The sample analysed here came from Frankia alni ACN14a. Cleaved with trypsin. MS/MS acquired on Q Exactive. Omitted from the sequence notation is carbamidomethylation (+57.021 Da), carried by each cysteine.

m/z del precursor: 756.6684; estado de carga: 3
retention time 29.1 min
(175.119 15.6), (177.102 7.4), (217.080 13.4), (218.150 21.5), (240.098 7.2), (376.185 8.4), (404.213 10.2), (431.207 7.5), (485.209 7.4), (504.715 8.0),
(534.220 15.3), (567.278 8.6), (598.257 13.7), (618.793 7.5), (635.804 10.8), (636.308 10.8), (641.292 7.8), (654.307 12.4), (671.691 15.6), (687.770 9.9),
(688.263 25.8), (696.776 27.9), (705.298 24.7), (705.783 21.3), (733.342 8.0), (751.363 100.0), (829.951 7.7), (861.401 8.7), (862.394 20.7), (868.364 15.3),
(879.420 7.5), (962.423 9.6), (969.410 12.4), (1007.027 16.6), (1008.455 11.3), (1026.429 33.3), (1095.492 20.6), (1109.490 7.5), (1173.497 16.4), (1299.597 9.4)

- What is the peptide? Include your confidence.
  GRAM[+15.9949]SGEYTGFSEQPSYADAK, high

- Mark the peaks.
  SE internal 217.080
y2 218.150
y7++ 376.185
y4 404.213
y8-H2O++ 431.207
b9++ 485.209
b10-H2O++ 504.715
PSYAD internal 534.220
y5 567.278
y12-H2O++ 641.292
y6 654.307
b7 705.298
y7 751.363
y8-H2O 861.401
y8-NH3 862.394
b8 868.364
y8 879.420
b9 969.410
y9 1008.455
b10 1026.429
y10 1095.492
b11 1173.497

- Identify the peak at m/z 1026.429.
  m/z 1026.429 = b10; the first 10 residues (GRAMSGEYTG), charge 1+.

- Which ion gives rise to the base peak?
  The ion y7 accounts for m/z 751.363: the last 7 residues (PSYADAK), charge 1+.

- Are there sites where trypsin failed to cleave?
  Missed cleavages: 1; C-terminal to R2.

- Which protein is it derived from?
  ATP synthase gamma chain (atpG, Q0RDB3), residues 107 to 127.